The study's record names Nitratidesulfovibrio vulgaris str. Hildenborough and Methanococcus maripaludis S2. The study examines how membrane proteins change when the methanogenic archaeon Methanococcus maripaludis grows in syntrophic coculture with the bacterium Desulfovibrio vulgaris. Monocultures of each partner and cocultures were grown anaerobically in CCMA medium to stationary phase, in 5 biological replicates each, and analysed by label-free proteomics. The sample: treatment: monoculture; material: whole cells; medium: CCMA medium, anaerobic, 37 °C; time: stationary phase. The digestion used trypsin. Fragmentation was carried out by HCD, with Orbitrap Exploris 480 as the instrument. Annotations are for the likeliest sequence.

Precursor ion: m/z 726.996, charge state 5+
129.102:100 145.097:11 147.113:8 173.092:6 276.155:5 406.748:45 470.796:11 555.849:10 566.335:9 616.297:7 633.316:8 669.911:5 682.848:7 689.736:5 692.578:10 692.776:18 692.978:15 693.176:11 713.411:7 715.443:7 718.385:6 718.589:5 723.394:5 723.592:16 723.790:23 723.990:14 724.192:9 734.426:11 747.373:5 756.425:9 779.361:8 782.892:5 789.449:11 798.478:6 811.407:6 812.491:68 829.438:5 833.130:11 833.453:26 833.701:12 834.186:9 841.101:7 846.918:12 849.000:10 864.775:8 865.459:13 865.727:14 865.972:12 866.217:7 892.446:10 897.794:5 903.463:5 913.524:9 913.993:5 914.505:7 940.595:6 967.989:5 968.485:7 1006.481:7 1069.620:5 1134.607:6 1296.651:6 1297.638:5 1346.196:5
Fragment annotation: y1-18 at 129.102; y8 at 812.491; y8^2+ at 406.748; parent-17^5+ iso1 at 723.790; y32^5+ iso1 at 692.776; parent-17^5+ at 723.592; y32^5+ iso2 at 692.978; parent-17^5+ iso2 at 723.990; b16^2+ at 846.918; y24^3+ at 833.130; y32^5+ iso3 at 693.176; y23^3+ at 789.449; a2 at 145.097; y9^2+ at 470.796; y14^2+ at 734.426; b8 at 892.446; y32^5+ at 692.578; y16^2+ at 849.000; y11^2+ at 555.849; y16^3+ at 566.335; y22^3+ at 756.425; parent-17^5+ iso3 at 724.192; y17^2+ at 913.524; b11^2+ at 633.316; y1 at 147.113; b7 at 779.361; b24^3+ at 864.775; b23^3+ at 841.101; b6 at 616.297; y7 at 715.443; b18^2+ iso1 at 968.485; b9 at 1006.481; y21^3+ at 713.411; b12^2+ at 682.848; y9 at 940.595; b24^2+ at 1296.651; b2 at 173.092; b15^2+ at 811.407; y15^2+ at 798.478; b13^2+ at 747.373; y21^2+ at 1069.620; y2 at 276.155; y13^2+ at 669.911; b17^2+ at 903.463; b25^2+ at 1346.196; b18^2+ at 967.989; b14^2+ at 782.892; b25^3+ at 897.794; parent-18^5+ at 723.394; y20^3+ at 689.736
Candidate sequences:
* TAKGEEYLNKMVEAGALETKEIDAVKPGLGLVEK	very high
Mods: none | Chemical formula: C160H268N40O53S | Cleavages seen: 24 of 33 | Protein: Coenzyme F420 hydrogenase subunit beta (fruB, Q6LXG6) | Taxon: Methanococcus maripaludis | Precursor neutral mass: 3629.944 Da